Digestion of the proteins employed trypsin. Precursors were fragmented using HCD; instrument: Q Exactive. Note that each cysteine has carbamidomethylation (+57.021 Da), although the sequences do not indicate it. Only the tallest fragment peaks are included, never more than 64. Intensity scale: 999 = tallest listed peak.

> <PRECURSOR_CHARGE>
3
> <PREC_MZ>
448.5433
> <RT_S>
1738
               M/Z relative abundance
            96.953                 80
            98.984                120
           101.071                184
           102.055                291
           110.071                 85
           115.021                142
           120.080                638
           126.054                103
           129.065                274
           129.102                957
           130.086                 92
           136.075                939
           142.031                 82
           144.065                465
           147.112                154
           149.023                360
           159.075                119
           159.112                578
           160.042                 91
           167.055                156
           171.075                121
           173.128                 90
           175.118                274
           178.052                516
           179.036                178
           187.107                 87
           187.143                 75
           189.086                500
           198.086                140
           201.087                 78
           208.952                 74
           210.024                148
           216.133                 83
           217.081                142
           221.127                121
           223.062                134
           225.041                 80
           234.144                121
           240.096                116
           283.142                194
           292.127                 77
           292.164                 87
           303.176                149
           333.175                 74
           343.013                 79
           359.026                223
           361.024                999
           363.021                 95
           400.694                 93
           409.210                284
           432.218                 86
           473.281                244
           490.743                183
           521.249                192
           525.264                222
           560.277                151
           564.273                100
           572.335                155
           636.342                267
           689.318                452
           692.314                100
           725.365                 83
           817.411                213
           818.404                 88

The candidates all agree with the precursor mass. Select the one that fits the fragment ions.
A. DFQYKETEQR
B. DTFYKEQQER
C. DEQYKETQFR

DTFYKEQQER, choice B. Tally of matched b and y ions: 3 for A, 9 for B and 1 for C.

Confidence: 99%
Ions assigned:
y1 +R	175.118
y3 +QE	432.218
y4 +Q	560.277
y5 +E	689.318
y6 +K	817.411
y6 2+	409.210
y7 2+ +Y	490.743
y8 2+ +F	564.273
b2 +DT	217.081
y6-NH3 2+	400.694
a2	189.086
imm. Q	101.071
imm. E	102.055
imm. F	120.080
imm. Y	136.075